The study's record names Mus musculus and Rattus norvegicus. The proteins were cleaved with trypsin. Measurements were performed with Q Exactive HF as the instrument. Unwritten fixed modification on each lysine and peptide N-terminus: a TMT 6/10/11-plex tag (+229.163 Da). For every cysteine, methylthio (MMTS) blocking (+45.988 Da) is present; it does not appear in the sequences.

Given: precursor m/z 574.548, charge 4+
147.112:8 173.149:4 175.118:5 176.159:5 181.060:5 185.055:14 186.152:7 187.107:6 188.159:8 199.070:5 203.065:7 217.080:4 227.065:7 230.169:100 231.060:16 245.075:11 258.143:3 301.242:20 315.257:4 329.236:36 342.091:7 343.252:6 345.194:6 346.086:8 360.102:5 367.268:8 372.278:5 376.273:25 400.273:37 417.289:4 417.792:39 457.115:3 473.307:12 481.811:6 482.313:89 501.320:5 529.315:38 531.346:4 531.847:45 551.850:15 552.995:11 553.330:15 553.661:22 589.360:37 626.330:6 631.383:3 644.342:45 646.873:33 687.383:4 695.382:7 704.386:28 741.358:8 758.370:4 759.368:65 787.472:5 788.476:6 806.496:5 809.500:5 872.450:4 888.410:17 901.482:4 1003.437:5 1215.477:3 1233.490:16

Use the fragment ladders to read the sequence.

Precursor neutral mass is 2294.163 Da (m/z 574.548, charge state 4+).

b ions in order from the N-terminus, measured from a proton (1.007):
b1 329.236: +328.229 = V with the terminal +229.16
b2 400.273: +71.037 = A
b3 529.315: +129.042 = E
b4 644.342: +115.027 = D
b5 759.368: +115.026 = D
b6 888.410: +129.042 = E
b7 1003.437: +115.027 = D
b9 1233.490: +230.053 = a gap consistent with D + D
Step from the final b ion to the whole peptide (MH+ - H2O): 1043.67 = a stretch of undetermined residues

Partial sequence: VAEDDED[gap 230.053][gap 1043.67].

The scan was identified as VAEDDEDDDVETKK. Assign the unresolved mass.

DD weighs 230.054, for the gap of 230.053.
VETK[+229.1629]K[+229.1629] weighs 1043.674, for the gap of 1043.67.
Calculated mass 2294.173 Da; observed 2294.163 Da.

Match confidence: 99%
Explained peaks: DD-CO internal = 203.065; ED-CO internal = 217.080; ED-H2O internal = 227.065; whole tag = 230.169; DD internal = 231.060; ED internal = 245.075; a1 = 301.242; b1 = 329.236; EDD-H2O internal = 342.091; DDD internal = 346.086; EDD internal = 360.102; y2^2+ = 367.268; a2 = 372.278; y1 = 376.273; b2 = 400.273; y3^2+ = 417.792; y4-H2O^2+ = 473.307; y4^2+ = 482.313; a3 = 501.320; b3 = 529.315; y5^2+ = 531.847; y6^2+ = 589.360; b4-H2O = 626.330; b4 = 644.342; y7^2+ = 646.873; y8-H2O^2+ = 695.382; y8^2+ = 704.386; b5-H2O = 741.358; b5 = 759.368; b6 = 888.410; b7 = 1003.437; b9-H2O = 1215.477; b9 = 1233.490